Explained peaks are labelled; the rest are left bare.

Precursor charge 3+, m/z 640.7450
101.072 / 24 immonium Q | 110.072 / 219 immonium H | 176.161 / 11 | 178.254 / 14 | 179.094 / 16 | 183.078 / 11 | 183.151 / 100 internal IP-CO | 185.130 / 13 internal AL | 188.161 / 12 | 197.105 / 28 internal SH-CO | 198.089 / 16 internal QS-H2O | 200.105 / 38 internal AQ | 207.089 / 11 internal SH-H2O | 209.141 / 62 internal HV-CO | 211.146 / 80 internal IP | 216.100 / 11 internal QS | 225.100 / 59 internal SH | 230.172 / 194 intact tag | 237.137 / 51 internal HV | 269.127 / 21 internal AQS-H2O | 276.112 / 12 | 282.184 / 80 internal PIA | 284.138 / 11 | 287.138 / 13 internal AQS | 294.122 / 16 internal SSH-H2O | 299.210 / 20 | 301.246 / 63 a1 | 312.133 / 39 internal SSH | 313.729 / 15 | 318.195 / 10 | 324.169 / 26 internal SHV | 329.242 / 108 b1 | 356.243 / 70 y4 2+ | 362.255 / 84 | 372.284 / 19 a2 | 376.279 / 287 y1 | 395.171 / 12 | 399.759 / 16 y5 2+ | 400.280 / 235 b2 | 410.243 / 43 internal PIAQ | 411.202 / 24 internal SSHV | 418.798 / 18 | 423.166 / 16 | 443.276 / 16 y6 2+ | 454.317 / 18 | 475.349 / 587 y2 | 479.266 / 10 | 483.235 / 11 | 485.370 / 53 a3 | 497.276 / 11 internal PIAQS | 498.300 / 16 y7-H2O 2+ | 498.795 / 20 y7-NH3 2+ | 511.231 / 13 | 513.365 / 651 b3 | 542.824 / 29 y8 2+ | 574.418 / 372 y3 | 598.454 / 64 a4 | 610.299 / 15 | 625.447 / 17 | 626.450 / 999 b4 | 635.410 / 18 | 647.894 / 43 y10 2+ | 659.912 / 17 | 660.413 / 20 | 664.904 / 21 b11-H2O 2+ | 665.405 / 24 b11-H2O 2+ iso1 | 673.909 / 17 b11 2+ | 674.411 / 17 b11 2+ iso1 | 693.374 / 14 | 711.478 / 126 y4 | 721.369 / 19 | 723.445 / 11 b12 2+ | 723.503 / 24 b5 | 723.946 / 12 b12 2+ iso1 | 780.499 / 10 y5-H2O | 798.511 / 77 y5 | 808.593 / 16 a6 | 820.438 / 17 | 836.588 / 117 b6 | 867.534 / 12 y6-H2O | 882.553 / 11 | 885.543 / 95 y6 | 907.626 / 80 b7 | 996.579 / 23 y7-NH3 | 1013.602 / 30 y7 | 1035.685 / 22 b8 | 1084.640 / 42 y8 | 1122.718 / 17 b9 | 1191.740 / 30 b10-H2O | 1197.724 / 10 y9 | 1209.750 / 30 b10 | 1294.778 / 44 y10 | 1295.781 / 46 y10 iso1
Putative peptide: [TMT6plex]-VALIPIAQSSHVVK[TMT6plex] - 0.99
Formula: C83[13C]8H156N20[15N]2O22
Theoretical neutral mass: 1919.1974 Da
Explained intensity: 93%
Cleavages seen: 13 of 13
Protein: SAF domain protein (Dhaf_3274, B8G2E2)
Position in protein: 50-63
Species: Desulfitobacterium hafniense
Observed mass: 1919.213 Da

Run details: Source species: Desulfitobacterium hafniense DCB-2. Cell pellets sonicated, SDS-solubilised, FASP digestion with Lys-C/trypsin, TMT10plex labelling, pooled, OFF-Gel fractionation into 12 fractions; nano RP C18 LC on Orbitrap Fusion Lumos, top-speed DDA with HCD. Conditions of this sample: strain: DCB-2; material: cells; extract: OFF-Gel peptide fraction; fraction: 12. Digestion protease: trypsin. Fragmentation by HCD; spectra measured on Orbitrap Fusion Lumos.